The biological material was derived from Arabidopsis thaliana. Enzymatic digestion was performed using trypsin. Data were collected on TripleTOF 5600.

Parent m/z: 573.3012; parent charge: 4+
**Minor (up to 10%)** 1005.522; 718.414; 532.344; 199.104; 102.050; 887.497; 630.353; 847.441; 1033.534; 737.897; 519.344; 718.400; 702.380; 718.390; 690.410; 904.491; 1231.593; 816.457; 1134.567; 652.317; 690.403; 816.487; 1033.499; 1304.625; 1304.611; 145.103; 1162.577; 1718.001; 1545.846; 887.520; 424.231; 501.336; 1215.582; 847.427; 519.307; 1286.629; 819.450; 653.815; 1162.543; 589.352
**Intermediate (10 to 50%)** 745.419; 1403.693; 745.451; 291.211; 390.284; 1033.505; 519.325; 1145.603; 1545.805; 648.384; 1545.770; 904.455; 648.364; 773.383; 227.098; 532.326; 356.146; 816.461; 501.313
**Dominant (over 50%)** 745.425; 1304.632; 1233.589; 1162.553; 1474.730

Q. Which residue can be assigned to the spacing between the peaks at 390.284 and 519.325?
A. The residue mass of glutamate (E) is 129.043, which matches the gap of 129.041.

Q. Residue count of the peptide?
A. It has 18 residues.

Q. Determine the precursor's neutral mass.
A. The calculation (m/z − 1.00728) × 4 returns 2289.176 Da.

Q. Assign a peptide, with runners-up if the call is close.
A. [iTRAQ4plex]-K[iTRAQ4plex]DGEEGEEAAVAAPEEVK[iTRAQ4plex]
Chance of being right: 0.99

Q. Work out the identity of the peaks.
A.
* 291.21 = y1
* 390.28 = y2
* 519.33 = y3
* 648.36 = y4
* 745.42 = y5
* 816.46 = y6
* 887.50 = y7
* 532.33 = b2
* 589.35 = b3
* 718.40 = b4
* 847.44 = b5
* 424.23 = b5(2+)
* 904.46 = b6
* 1033.51 = b7
* 1162.54 = b8
* 1233.59 = b9
* 1304.63 = b10
* 1403.69 = b11
* 1474.73 = b12
* 1545.77 = b13
* 773.38 = b13(2+)
* 501.31 = y3-18
* 630.35 = y4-18
* 1215.58 = b9-18
* 1286.63 = b10-18
* 690.40 = a4
* 819.45 = a5
* 356.15 = int(PEE)

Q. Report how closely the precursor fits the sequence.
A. Against the calculated m/z of 573.2998, the error is +2.4 ppm.

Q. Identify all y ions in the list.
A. y1, y2, y3, y4, y5, y6 and y7.

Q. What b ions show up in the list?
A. b2, b3, b4, b5, b6, b7, b8, b9, b10, b11, b12 and b13.